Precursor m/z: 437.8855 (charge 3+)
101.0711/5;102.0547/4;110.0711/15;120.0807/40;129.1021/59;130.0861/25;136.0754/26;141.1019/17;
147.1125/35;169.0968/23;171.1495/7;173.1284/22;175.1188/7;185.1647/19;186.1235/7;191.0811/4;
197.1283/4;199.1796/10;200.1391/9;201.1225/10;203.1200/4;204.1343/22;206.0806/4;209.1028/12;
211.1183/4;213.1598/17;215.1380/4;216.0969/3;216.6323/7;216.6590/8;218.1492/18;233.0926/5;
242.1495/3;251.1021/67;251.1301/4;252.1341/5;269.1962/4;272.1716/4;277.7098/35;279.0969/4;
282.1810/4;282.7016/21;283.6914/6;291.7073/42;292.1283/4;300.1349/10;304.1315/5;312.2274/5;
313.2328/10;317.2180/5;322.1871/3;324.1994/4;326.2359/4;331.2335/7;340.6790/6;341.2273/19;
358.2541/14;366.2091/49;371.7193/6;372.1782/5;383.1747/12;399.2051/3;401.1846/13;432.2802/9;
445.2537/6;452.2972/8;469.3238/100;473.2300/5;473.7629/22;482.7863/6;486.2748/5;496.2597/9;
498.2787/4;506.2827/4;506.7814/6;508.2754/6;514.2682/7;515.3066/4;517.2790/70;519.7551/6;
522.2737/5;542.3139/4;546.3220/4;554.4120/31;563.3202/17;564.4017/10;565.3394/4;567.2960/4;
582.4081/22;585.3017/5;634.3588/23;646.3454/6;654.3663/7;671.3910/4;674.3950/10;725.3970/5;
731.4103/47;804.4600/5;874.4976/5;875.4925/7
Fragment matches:
  120.0807 imm F
  136.0754 imm Y
  175.1188 y1
  251.1021 a2
  272.1716 y2
  279.0969 b2
  292.1283 internal SGF
  371.7193 y7(2+)
  445.2537 y8(2+)
  473.7629 y9(2+)
  498.2787 y4-NH3
  508.2754 y10-H2O(2+)
  515.3066 y4
  517.2790 y10(2+)
  654.3663 y6-NH3
  671.3910 y6
Top hit: DYSGFAGVSRPR (confidence 99%)
Modifications: none
Theoretical neutral mass: 1310.6367 Da
Error: -1.6 ppm
Explained intensity: 21%
Bonds covered: 8 of 11
Source protein: Bcl-2-associated transcription factor 1 (Bclaf1, Q8K019)
Observed mass: 1310.635 Da
Residues the ladder does not order: D1-Y2, G7-V8, S9-R10
Looks chimeric with: RALKIPAMTIAK (3+, m/z 438.28): y1 147.1125, y2 218.1492, y3 331.2335, b3 341.2273, y4 432.2802, b4 469.3238, y5 563.3202, b5 582.4081, y6 634.3588, y7 731.4103

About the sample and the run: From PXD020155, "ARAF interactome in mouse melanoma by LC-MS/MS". Material from Mus musculus was analysed. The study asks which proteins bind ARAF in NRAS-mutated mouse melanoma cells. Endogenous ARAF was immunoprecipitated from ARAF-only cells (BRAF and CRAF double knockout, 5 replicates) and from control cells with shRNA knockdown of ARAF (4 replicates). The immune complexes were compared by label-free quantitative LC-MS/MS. Sample conditions: strain: NRAS-mutated mouse melanoma cells; material: cultured melanoma cells; medium: HAM F-12 with 10% fetal bovine serum; extract: anti-ARAF immunoprecipitation, on-bead tryptic digest. Cleavage enzyme: trypsin. Measured on Q Exactive HF-X (HCD).